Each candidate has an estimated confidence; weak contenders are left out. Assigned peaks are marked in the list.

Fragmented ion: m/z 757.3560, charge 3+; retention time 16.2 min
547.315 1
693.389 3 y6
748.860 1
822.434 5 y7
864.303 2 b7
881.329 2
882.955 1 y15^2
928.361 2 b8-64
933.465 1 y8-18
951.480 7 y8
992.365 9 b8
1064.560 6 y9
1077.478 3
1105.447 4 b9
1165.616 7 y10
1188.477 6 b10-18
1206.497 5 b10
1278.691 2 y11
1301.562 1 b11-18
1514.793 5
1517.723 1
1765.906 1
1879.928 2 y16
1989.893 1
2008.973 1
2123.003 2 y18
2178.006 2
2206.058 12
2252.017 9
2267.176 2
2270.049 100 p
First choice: M[+15.9949]DQDKDDQITLEEFKEAAK, 0.99
Modified residues: oxidation on M1
Elemental formula: C95H152N24O38S
Error: +1.8 ppm
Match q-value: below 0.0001
Organism: Mus musculus
Precursor neutral mass: 2269.046 Da

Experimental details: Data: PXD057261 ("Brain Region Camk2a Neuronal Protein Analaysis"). Sample species: Mus musculus. Brain tissue sonicated in urea/SDS lysis buffer, lipid and nucleic acid removal, pre-clearing, enrichment of azide-labelled proteins on DBCO agarose beads, digestion, desalting; nanoElute C18 25 cm, 32 min gradient, timsTOF Pro DDA-PASEF. Experimental condition: extract: BONCAT-labelled protein enrichment (DBCO beads). The peptides come from proteins digested with trypsin. The measurements were made on timsTOF Pro.